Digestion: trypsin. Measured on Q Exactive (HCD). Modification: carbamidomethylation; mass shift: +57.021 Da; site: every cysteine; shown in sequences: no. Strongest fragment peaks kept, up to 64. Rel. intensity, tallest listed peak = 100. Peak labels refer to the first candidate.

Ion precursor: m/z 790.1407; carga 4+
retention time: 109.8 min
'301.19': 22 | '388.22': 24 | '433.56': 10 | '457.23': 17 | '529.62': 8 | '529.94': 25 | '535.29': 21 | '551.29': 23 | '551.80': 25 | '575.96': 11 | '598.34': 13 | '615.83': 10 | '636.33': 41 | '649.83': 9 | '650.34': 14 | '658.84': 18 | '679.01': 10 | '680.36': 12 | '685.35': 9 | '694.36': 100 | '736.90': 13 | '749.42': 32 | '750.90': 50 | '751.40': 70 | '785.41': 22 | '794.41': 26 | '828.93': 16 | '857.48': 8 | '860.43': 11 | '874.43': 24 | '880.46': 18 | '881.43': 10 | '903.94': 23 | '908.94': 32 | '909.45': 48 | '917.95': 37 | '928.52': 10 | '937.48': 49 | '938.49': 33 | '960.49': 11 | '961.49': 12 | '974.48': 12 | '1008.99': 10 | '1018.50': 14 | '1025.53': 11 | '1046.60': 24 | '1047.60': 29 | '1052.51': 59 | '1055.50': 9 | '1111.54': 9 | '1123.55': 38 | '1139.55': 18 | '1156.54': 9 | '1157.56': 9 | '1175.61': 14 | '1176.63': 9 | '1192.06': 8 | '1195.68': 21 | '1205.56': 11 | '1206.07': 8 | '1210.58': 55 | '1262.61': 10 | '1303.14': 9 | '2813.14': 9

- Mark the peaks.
  301.19 [y3 +GPK], 388.22 [y4 +S], 535.29 [y5 +F], 636.33 [y6 +T], 749.42 [y7 +L], 880.46 [y8 +M], 937.48 [y9 +G], 1052.51 [y10 +D], 1123.55 [y11 +A], 1210.58 [y12 +S], 551.29 [b9 2+], 658.84 [b11 2+ +QS], 694.36 [b12 2+ +A], 750.90 [b13 2+ +L], 794.41 [b14 2+ +S], 529.94 [b14 3+], 874.43 [b15 2+ +C], 917.95 [b16 2+ +S], 974.48 [b17 2+ +L], 679.01 [b18 3+ +S], 1139.55 [b21 2+ +ADG], 649.83 [b11-H2O 2+], 650.34 [b11-NH3 2+], 685.35 [b12-H2O 2+], 785.41 [b14-H2O 2+], 908.94 [b16-H2O 2+], 909.45 [b16-NH3 2+], 1008.99 [b18-H2O 2+], 1303.14 [b24-H2O 2+], 551.80 [b9 2+ iso1], 751.40 [b13 2+ iso1]

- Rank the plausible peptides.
  RYRLPSNVDQSALSCSLSADGMLTFSGPK 99%

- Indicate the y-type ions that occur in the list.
  y3, y4, y5, y6, y7, y8, y9, y10, y11 and y12.

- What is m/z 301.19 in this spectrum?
  The peak at m/z 301.19 is the ion y3, which here means the last 3 residues (GPK), charge 1+.

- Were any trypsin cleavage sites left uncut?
  The peptide has 2, after R1 and R3.